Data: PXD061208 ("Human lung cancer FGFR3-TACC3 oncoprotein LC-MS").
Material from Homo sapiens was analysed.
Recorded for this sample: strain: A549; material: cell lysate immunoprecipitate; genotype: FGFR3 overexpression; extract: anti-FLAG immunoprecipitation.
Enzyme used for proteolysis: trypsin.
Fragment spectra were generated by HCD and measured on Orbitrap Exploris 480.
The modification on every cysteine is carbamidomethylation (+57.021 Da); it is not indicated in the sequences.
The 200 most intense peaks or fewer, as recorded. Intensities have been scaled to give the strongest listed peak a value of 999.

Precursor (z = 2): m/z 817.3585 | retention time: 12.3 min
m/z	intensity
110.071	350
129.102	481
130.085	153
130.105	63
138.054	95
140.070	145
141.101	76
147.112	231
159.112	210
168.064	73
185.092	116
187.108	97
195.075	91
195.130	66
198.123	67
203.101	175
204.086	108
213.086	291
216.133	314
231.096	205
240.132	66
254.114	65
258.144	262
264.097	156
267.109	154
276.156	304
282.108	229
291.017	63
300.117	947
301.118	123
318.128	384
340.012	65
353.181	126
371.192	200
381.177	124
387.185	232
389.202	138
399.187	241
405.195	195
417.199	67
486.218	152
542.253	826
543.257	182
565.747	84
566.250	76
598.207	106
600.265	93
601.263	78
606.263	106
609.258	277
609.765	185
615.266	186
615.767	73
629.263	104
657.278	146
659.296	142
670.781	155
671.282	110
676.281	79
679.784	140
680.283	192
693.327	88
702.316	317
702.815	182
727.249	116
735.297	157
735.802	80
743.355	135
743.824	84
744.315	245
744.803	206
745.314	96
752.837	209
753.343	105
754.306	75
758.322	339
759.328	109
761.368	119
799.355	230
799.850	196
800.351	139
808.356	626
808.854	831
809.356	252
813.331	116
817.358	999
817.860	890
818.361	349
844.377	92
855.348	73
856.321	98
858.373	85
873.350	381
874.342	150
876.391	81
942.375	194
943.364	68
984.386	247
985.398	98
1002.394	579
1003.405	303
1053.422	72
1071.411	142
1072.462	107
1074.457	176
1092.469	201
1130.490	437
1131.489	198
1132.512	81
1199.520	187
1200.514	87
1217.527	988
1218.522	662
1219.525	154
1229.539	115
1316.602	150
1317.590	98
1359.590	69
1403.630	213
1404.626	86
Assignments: 147.112 y1 | 276.156 y2 | 405.195 y3 | 542.253 y4 | 657.278 y5 | 758.322 y6 | 873.350 y7 | 1002.394 y8 | 1130.490 y9 | 565.747 y9++ | 1217.527 y10 | 609.258 y10++ | 1316.602 y11 | 1403.630 y12 | 702.316 y12++ | 752.837 y13++ | 231.096 b2 | 318.128 b3 | 417.199 b4 | 761.368 b7 | 876.391 b8 | 1092.469 b10 | 1229.539 b11 | 615.266 b11++ | 679.784 b12++ | 744.315 b13++ | 129.102 y1-H2O | 130.085 y1-NH3 | 258.144 y2-H2O | 387.185 y3-H2O | 855.348 y7-H2O | 856.321 y7-NH3 | 984.386 y8-H2O | 1199.520 y10-H2O | 600.265 y10-H2O++ | 743.824 y13-H2O++ | 213.086 b2-H2O | 300.117 b3-H2O | 399.187 b4-H2O | 486.218 b5-H2O | 743.355 b7-H2O | 858.373 b8-H2O | 1074.457 b10-H2O | 606.263 b11-H2O++ | 670.781 b12-H2O++ | 735.297 b13-H2O++ | 203.101 a2 | 389.202 a4 | 808.356 precursor-H2O++ | 808.854 precursor-NH3++ | 817.358 precursor++ | 159.112 int(SV-CO) | 187.108 int(SV) | 198.123 int(SK-H2O) | 216.133 int(SK) | 267.109 int(HE) | 110.071 immonium H | 130.105 y1-H2O 13C | 301.118 b3-H2O 13C | 543.257 y4 13C | 566.250 y9++ 13C | 609.765 y10++ 13C | 615.767 b11++ 13C | 671.282 b12-H2O++ 13C | 680.283 b12++ 13C | 702.815 y12++ 13C | 735.802 b13-H2O++ 13C | 753.343 y13++ 13C | 759.328 y6 13C | 809.356 precursor-NH3++ 13C | 817.860 precursor++ 13C | 818.361 precursor++ 13C2 | 985.398 y8-H2O 13C | 1003.405 y8 13C | 1131.489 y9 13C | 1200.514 y10-H2O 13C | 1218.522 y10 13C | 1219.525 y10 13C2 | 1404.626 y12 13C
Peptide: ETSVSKEDTDHEEK
Assignment confidence: 99%
Other possibilities: n/a
Error: -5.5 ppm
Backbone bonds with an ion: 13 of 13
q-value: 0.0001
Protein match: PC4 and SFRS1-interacting protein (PSIP1, O75475)
Organism: Homo sapiens
Precursor neutral mass: 1632.702 Da
Order not fixed by the main ion series: none